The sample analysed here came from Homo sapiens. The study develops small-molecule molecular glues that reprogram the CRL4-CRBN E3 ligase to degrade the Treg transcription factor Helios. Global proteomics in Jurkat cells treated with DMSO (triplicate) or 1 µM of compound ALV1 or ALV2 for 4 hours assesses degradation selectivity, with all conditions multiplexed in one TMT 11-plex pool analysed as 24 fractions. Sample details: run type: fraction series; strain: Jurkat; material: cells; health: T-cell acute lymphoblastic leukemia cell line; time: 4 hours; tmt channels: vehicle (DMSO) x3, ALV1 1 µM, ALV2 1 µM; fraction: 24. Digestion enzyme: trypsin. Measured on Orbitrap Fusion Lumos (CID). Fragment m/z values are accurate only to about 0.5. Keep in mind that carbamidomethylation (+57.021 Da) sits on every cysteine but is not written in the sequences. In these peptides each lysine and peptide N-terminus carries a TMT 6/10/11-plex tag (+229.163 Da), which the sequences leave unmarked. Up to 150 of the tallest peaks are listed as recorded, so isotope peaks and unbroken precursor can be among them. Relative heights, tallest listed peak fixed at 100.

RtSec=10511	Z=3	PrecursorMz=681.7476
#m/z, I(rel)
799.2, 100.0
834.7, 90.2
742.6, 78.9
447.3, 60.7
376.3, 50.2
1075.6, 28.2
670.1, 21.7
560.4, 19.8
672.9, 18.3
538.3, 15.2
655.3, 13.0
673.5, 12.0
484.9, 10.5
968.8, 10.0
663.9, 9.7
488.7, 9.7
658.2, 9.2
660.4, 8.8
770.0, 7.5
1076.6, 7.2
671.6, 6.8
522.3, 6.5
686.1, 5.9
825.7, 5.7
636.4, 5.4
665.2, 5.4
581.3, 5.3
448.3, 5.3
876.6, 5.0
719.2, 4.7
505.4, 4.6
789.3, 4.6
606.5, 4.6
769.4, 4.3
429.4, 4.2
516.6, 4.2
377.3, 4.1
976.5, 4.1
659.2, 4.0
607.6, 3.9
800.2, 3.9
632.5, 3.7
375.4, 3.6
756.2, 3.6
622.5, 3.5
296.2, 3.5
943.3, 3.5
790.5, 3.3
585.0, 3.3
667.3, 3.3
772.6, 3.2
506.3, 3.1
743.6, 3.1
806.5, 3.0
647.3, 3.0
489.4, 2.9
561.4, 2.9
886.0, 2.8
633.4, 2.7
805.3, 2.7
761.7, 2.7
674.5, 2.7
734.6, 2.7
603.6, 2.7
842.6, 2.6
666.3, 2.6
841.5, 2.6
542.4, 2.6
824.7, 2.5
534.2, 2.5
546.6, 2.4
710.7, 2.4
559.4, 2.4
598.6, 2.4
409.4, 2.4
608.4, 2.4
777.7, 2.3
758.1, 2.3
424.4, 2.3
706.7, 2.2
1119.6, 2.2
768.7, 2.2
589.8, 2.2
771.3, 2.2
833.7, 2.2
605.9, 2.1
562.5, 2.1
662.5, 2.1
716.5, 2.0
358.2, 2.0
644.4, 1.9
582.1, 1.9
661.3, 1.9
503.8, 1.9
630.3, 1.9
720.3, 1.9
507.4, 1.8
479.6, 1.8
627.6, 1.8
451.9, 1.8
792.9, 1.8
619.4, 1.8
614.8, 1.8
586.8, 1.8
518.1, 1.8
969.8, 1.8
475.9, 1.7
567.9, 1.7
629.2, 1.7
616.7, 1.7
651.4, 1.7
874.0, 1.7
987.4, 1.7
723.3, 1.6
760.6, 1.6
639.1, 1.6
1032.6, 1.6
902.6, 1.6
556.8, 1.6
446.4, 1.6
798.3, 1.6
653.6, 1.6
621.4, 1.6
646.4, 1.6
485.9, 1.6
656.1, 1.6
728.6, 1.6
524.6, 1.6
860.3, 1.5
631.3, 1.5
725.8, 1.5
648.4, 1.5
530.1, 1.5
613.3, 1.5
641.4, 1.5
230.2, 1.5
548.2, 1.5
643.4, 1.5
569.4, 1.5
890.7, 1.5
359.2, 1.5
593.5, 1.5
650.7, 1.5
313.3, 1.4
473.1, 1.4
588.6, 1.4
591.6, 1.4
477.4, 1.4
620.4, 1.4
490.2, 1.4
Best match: M[+15.9949]LTQQEVPVVILAK (confidence 99%)
Modifications: oxidation on M1
Mass error: -0.3 ppm
Backbone bonds with an ion: 7 of 13
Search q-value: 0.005
Species: Homo sapiens
Peptide ends: one end was not made by the enzyme
Order not fixed by the main ion series: M1-E6, P8-V9
Fragment ions: 376.3 = y1 +K; 447.3 = y2 +A; 560.4 = y3 +L; 673.5 = y4 +I; 772.6 = y5 +V; 968.8 = y7 +PV; 484.9 = y7++; 976.5 = b6; 488.7 = b6++; 1075.6 = b7 +V; 538.3 = b7++; 742.6 = b11++; 799.2 = b12++ +L; 834.7 = b13++ +A; 429.4 = y2-H2O; 542.4 = y3-H2O; 448.3 = y2 isotope; 561.4 = y3 isotope; 674.5 = y4 isotope; 969.8 = y7 isotope; 1076.6 = b7 isotope